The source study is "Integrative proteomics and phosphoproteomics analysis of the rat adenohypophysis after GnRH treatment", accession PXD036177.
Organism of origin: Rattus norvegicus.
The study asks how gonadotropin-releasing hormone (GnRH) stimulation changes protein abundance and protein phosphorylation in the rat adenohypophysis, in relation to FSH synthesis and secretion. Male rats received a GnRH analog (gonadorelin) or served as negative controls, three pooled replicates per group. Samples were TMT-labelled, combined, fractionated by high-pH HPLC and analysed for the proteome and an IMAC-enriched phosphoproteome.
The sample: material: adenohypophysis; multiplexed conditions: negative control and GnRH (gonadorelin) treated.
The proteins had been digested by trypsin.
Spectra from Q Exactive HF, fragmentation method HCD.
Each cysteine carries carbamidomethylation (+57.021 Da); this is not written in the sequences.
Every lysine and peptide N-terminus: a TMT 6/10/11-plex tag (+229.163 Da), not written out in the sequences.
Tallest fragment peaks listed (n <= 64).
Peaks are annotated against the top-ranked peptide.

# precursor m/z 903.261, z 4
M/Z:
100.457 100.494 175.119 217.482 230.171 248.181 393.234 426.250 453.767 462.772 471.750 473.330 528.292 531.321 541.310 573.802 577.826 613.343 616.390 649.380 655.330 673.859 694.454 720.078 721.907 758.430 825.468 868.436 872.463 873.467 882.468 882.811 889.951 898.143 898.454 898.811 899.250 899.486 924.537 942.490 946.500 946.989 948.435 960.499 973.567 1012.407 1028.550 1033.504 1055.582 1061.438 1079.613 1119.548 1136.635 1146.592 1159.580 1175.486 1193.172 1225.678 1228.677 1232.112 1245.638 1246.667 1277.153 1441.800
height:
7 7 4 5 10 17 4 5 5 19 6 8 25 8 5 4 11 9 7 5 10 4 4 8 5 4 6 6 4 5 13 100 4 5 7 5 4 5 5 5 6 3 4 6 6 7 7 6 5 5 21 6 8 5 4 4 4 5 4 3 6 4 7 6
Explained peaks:
| m/z | ion |
|---|---|
| 175.119 | y1 |
| 541.310 | y5 |
| 531.321 | y7^2 |
| 1441.800 | y11 |
| 973.567 | y13^2 |
| 649.380 | y13^3 |
| 1079.613 | y15^2 |
| 720.078 | y15^3 |
| 1136.635 | y16^2 |
| 1193.172 | y17^2 |
| 1228.677 | y18^2 |
| 694.454 | b4 |
| 924.537 | b6 |
| 462.772 | b6^2 |
| 1055.582 | b7 |
| 528.292 | b7^2 |
| 577.826 | b8^2 |
| 1225.678 | b9 |
| 613.343 | b9^2 |
| 426.250 | y4-H2O |
| 453.767 | b6-H2O^2 |
| 230.171 | whole tag |
Shortlist:
1. HTLITEMVALNPDFKPPADYKPPATR, 90%
Modified residues: only the fixed ones; Chemical formula: C157[13C]12H268N37[15N]3O44S; Theoretical neutral mass: 3608.9997 Da; Backbone bonds with an ion: 12 of 25; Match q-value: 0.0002